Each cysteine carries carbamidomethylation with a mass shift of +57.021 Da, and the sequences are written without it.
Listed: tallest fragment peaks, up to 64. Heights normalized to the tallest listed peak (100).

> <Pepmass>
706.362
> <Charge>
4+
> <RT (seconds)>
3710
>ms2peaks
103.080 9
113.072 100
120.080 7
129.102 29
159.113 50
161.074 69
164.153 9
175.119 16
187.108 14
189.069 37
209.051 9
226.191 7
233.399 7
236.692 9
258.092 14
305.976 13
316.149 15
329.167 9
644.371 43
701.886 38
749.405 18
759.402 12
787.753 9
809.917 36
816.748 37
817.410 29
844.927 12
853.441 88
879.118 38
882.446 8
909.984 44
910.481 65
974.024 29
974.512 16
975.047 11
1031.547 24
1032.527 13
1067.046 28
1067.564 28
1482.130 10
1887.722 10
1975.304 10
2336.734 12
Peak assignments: 175.12 y1+ +R; 644.37 y11++; 701.89 y12++ +D; 759.40 y13++ +D; 809.92 y14++ +T; 853.44 y15++ +S; 909.98 y16++ +L; 974.02 y17++ +K; 1031.55 y18++ +D; 1067.05 y19++ +A; 749.41 y20+++ +L; 787.75 y21+++ +D; 816.75 y22+++ +S; 189.07 b2+ +GM; 844.93 y15-NH3++; 258.09 b3-H2O+; 161.07 a2+; 159.11 int SV-CO; 187.11 int SV; 316.15 int SDL; 910.48 y16++ M+1
Candidate sequences:
* GMSVSDLADKLSTDDLNSLIAHAHRR: 99%
Elemental formula: C117H196N38O41S | Calculated monoisotopic mass: 2821.4141 Da | Backbone bonds with an ion: 14 of 25 | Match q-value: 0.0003 | Protein match: MICOS complex subunit MIC60 (IMMT, Q16891) | Species: Homo sapiens | Measured neutral mass: 2821.419 Da | Stretches of unproven order: G1-M2, S3-V4, L16-R25

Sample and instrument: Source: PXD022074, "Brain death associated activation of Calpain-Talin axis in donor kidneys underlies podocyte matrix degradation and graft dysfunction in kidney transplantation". Source species: Homo sapiens. The sample: run type: fraction series; material: kidney cortex biopsy, pooled; fraction: gel slice 09. Cleaved with trypsin. Acquisition was done on Q Exactive HF.